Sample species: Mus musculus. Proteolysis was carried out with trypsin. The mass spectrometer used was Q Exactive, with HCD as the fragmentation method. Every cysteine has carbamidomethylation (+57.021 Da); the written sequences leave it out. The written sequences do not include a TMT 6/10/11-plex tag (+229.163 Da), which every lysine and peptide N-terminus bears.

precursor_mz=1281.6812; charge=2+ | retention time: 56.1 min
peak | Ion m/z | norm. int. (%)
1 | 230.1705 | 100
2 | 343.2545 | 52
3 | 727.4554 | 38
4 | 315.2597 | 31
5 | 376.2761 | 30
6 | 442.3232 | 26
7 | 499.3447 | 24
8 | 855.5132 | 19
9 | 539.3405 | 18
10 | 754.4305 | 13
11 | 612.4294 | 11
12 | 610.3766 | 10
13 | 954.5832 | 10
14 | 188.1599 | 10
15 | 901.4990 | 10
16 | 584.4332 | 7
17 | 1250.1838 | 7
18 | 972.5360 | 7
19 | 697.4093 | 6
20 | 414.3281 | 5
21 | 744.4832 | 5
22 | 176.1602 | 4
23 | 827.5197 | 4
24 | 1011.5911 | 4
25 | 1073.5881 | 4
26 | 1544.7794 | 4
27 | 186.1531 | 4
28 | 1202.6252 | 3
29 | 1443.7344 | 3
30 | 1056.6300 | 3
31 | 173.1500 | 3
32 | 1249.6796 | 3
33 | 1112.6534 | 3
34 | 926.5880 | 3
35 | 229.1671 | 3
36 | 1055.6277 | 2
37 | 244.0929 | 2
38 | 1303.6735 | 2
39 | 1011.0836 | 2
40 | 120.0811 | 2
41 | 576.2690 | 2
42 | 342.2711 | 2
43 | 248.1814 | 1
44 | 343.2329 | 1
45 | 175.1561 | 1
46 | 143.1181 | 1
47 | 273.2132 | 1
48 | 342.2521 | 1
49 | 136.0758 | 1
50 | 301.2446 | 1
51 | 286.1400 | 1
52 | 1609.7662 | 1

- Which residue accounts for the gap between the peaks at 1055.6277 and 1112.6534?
  The difference is 57.0257, which corresponds to glycine (G), residue mass 57.0215.

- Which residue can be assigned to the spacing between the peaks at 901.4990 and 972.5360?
  Difference 71.0370, in line with alanine (A) (residue mass 71.0371).

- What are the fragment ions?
  376.2761  y1 +K
539.3405  y2 +Y
610.3766  y3 +A
697.4093  y4 +S
754.4305  y5 +G
901.4990  y6 +F
972.5360  y7 +A
1073.5881  y8 +T
1202.6252  y9 +E
1303.6735  y10 +T
343.2545  b1 +I
442.3232  b2 +V
499.3447  b3 +G
612.4294  b4 +L
727.4554  b5 +D
855.5132  b6 +Q
954.5832  b7 +V
1055.6277  b8 +T
1112.6534  b9 +G
1443.7344  y12-64
1544.7794  y13-64
315.2597  a1
414.3281  a2
584.4332  a4
827.5197  a6
926.5880  a7
1249.6796  precursor-64^2
244.0929  internal DQ
286.1400  internal GLD
120.0811  F immonium
136.0758  Y immonium
230.1705  tag ion
1056.6300  b8 M+1
1250.1838  precursor-64^2 M+1

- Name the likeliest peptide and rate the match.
  IVGLDQVTGM(+15.99)TETAFGSAYK (0.99)

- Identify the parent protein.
  Myosin-10 (Myh10, Q61879), residues 625 to 644.

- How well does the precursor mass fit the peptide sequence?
  The theoretical m/z is 1281.6799, which gives an error of +1.0 ppm.